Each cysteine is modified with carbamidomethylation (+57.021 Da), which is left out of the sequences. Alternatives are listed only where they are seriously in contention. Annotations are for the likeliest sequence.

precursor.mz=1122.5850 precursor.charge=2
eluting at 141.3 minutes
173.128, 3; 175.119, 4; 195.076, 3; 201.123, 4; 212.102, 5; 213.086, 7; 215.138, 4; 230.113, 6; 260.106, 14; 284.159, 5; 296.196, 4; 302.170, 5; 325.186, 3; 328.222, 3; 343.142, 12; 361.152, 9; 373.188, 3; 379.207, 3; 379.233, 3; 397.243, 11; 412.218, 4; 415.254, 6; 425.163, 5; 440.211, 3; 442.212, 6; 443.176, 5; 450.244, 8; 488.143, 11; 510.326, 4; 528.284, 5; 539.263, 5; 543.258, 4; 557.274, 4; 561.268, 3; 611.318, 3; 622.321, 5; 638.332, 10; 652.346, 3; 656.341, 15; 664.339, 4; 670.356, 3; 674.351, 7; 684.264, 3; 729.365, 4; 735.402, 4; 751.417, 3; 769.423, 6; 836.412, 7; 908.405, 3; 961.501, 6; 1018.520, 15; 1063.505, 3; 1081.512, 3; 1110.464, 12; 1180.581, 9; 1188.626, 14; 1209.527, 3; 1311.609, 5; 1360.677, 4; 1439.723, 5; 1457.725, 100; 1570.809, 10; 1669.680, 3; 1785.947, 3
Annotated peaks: y6 (622.32), y7 (735.40), y9 (961.50), y10 (1018.52), y12 (1188.63), y14 (1360.68), y15 (1457.73), y15++ (729.37), y16 (1570.81), b2 (260.11), b3 (361.15), b5 (561.27), b6 (674.35), y15-H2O (1439.72), b3-H2O (343.14), b4-H2O (442.21), b5-H2O (543.26), b6-H2O (656.34), b7-H2O (769.42), int TV-CO (173.13), int TV (201.12), int QT-H2O (212.10), int TL (215.14), int QT (230.11), int TVT-H2O (284.16), int TVT (302.17), int GIGP (325.19), int TLI (328.22), int TVTL (415.25), int PGDGI (440.21)
Proposed peptide: MQTVTLIPGDGIGPEISSAVMK
Confidence in the match: high, 99%
Modifications: none | Calculated monoisotopic mass: 2243.1541 Da | Precursor mass error: +0.6 ppm | Matched intensity: 63% | Cleavages seen: 11 of 21 | From protein: Isocitrate dehydrogenase [NAD] subunit, mitochondrial (IDH3A, A0A671UN86) | Organism: Sparus aurata | Measured neutral mass: 2243.155 Da | Residues whose order the peaks leave open: M1-Q2, V4-T5, G9-D10, G11-I12, P14-E15, S17-K22

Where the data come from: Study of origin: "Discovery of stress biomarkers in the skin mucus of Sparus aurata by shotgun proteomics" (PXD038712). Taxonomy: Sparus aurata. Recorded for this sample: material: skin mucus; treatment: repeated net-handling. Enzyme used for proteolysis: trypsin. Measured on Q Exactive.